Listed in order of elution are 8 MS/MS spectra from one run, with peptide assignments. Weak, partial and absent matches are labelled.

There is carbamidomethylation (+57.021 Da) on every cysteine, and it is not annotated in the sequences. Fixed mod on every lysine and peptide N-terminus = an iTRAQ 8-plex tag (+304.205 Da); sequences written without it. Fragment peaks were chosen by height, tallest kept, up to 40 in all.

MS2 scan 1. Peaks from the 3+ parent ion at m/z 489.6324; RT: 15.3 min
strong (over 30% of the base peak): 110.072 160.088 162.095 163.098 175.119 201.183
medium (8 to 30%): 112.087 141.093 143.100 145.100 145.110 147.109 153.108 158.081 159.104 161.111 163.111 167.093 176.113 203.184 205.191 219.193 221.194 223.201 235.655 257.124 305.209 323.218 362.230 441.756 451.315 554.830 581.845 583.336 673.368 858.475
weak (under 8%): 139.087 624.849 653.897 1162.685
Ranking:
  GKGEQIAR: strong, 90%
Peaks accounted for: [(175.12, "y1"), (554.83, "b5^2+"), (112.09, "Imm-R-17"), (362.23, "b1"), (673.37, "y6")]

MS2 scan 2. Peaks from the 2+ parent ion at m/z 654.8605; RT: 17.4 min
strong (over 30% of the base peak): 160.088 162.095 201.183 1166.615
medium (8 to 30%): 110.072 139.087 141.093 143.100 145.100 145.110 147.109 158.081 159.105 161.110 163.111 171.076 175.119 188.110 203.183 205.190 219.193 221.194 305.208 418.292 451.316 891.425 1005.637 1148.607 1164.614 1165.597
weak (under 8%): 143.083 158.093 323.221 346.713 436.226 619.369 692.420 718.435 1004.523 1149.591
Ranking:
  ISNVGSNSAR: strong, 90%
Peaks accounted for: [(175.12, "y1"), (891.43, "y9"), (418.29, "b1"), (619.37, "b3"), (158.09, "y1-17"), (718.44, "b4")]

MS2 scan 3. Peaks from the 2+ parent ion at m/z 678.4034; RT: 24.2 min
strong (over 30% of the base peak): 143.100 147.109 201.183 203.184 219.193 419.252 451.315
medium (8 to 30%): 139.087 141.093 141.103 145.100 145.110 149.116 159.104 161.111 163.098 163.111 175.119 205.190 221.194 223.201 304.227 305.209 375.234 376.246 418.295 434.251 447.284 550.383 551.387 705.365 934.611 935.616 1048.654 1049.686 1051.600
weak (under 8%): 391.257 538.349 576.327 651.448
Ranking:
  AAEELSK: strong, 90%
Peaks accounted for: [(451.32, "y1"), (376.25, "b1"), (305.21, "whole tag"), (705.37, "b4"), (447.28, "b2"), (576.33, "b3"), (538.35, "y2")]

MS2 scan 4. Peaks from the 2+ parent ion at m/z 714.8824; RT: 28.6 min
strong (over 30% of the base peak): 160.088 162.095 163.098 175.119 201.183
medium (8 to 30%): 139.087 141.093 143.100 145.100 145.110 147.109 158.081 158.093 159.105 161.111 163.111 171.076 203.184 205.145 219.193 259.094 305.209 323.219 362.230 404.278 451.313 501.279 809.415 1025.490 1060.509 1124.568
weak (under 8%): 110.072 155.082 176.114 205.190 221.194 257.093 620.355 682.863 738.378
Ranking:
  VTDAPTYTTR: strong, 90%
Peaks accounted for: [(175.12, "y1"), (809.42, "y7"), (404.28, "b1"), (158.09, "y1-17"), (1025.49, "y9"), (620.36, "b3"), (738.38, "y6")]

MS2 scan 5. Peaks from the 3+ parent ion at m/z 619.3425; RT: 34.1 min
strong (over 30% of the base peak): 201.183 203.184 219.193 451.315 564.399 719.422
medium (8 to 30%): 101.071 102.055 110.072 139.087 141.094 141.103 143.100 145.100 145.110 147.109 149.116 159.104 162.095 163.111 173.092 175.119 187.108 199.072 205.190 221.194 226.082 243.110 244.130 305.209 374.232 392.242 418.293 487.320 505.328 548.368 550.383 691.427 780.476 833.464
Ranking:
  SLDVNQDSELK: very strong, 99%
Peaks accounted for: [(451.32, "y1"), (564.40, "y2"), (719.42, "b4"), (392.24, "b1"), (305.21, "whole tag"), (833.46, "b5"), (505.33, "b2"), (780.48, "y4"), (102.06, "Imm-E"), (691.43, "a4"), (101.07, "Imm-Q"), (487.32, "b2-18")]

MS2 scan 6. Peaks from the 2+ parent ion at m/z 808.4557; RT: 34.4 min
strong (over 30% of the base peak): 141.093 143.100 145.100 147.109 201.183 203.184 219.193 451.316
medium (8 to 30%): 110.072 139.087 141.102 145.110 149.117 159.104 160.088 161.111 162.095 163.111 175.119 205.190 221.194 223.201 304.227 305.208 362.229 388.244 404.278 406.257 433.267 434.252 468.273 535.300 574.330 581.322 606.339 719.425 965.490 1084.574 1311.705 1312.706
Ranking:
  TEALMDAQK picked at isotope +1: strong, 85%
Peaks accounted for: [(451.32, "y1"), (606.34, "b3"), (535.30, "b2"), (719.43, "b4"), (406.26, "b1"), (965.49, "b6")]

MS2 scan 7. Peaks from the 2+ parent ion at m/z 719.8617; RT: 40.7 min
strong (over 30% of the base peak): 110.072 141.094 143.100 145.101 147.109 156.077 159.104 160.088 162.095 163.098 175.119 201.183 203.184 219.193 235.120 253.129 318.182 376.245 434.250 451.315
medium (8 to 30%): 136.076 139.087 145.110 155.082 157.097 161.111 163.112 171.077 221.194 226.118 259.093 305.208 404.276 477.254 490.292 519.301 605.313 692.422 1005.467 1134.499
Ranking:
  ELEEAMAGER: weak, 60%
Peaks accounted for: [(175.12, "y1"), (434.25, "b1"), (1005.47, "y9")]

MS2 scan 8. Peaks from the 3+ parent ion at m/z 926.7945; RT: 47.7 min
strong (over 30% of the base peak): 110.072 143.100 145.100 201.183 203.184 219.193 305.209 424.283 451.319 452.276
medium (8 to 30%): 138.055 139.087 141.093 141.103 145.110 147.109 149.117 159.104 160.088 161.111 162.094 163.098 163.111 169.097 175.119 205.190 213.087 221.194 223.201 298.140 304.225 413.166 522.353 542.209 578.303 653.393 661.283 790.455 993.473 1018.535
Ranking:
  FPAEDEFPDLSAHNNHMAK: strong, 90%
Peaks accounted for: [(452.28, "b1"), (424.28, "a1"), (110.07, "Imm-H"), (451.32, "y1"), (305.21, "whole tag"), (522.35, "y2"), (653.39, "y3"), (413.17, "int(PAED)"), (298.14, "int(PAE)"), (790.46, "y4"), (993.47, "b6"), (542.21, "int(PAEDE)"), (1018.54, "y6"), (578.30, "y7^2+")]

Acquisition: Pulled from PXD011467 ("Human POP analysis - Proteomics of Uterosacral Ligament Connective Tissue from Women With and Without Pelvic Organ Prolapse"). Species: Homo sapiens. Sample details: material: uterosacral ligament connective tissue. Proteins were digested with trypsin. Instrument for these spectra: Q Exactive.